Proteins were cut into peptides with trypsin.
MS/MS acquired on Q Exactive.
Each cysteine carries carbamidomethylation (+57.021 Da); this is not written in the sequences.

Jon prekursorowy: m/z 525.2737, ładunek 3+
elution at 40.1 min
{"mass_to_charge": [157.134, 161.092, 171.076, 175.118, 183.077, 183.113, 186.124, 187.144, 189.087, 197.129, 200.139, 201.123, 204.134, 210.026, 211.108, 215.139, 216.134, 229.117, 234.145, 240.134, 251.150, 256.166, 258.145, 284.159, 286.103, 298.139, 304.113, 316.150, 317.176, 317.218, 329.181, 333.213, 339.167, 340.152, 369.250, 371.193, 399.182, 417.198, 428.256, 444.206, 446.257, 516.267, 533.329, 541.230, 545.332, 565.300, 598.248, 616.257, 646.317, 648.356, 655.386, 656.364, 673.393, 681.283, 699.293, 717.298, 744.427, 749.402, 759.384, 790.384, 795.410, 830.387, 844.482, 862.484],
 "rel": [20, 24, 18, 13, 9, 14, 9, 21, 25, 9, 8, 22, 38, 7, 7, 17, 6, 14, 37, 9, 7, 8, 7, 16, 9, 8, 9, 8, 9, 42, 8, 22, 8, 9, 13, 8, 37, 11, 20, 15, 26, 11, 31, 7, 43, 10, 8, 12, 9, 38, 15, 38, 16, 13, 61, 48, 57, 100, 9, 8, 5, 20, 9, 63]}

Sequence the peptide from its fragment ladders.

Charge 3+ and m/z 525.2737 put the neutral mass of the precursor at 1572.799 Da.

y fragments, read from the C-terminus, starting with one water and one proton (19.018):
y2 204.134: +185.116 = perhaps G + K (order unknown)
y3 317.218: +113.084 = L/I
y4 446.257: +129.039 = E
y5 545.332: +99.075 = V
y6 673.393: +128.061 = Q
y7 744.427: +71.034 = A
From the final y ion to the full peptide (MH+): 829.38 = an unresolved gap

From a start of one proton (1.007), the b ions read from the N-terminal end:
b2 258.145: +257.138 = perhaps E + K, or R + T (order unknown)
b3 329.181: +71.036 = A
b4 444.206: +115.025 = D
b6 616.257: +172.051 = perhaps D + G (order unknown)
b7 717.298: +101.041 = T
b8 830.387: +113.089 = L/I

Result: [257.138]AD[172.051]TLAQVEL[185.116], incomplete where a mass is shown. Any L could be I.

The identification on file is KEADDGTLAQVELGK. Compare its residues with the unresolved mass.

KE accounts for the 257.138 gap (calc. 257.138).
DG accounts for the 172.051 gap (calc. 172.048).
GK accounts for the 185.116 gap (calc. 185.116).
The whole peptide comes to 1572.800 Da, against 1572.799 measured.

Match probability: 99%
Explained peaks:
  699.293 b7-H2O
  744.427 y7
  717.298 b7
  545.332 y5
  317.218 y3
  204.134 y2
  656.364 y6-NH3
  446.257 y4
  428.256 y4-H2O
  830.387 b8
  673.393 y6
  444.206 b4
  655.386 y6-H2O
  616.257 b6
  240.134 b2-H2O
  186.124 y2-H2O
  598.248 b6-H2O
  329.181 b3
  258.145 b2
  541.230 b5-H2O